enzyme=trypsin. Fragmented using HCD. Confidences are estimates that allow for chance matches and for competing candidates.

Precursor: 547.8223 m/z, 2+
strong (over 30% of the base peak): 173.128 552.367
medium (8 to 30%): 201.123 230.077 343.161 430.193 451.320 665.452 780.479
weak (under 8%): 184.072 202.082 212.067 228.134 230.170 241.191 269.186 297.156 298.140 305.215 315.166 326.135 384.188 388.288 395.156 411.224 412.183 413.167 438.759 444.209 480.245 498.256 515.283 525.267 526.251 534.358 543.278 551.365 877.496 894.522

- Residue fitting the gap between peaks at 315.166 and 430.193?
  The observed gap, 115.027, agrees with the residue mass of aspartate (D), 115.027.

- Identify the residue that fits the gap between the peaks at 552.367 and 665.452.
  The residue mass of leucine or isoleucine (L/I) is 113.084, which matches the gap of 113.085.

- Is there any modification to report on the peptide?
  Yes, it is modified: a TMTpro tag on K7.

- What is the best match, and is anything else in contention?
  SLNDITK(tmtpro) - secure

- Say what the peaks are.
  451.320,y1
552.367,y2
665.452,y3
780.479,y4
894.522,y5
201.123,b2
315.166,b3
430.193,b4
543.278,b5
534.358,y2-H2O
877.496,y5-NH3
438.759,y5-H2O²⁺
297.156,b3-H2O
298.140,b3-NH3
412.183,b4-H2O
413.167,b4-NH3
525.267,b5-H2O
526.251,b5-NH3
173.128,a2
515.283,a5
202.082,int(ND-CO)
228.134,int(LN)
230.077,int(ND)
343.161,int(LND)
444.209,int(NDIT)
305.215,intact tag

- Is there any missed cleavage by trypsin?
  None.

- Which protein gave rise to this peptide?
  ATP synthase peripheral stalk subunit OSCP, mitochondrial (Atp5po, Q9DB20), residues 91 to 97.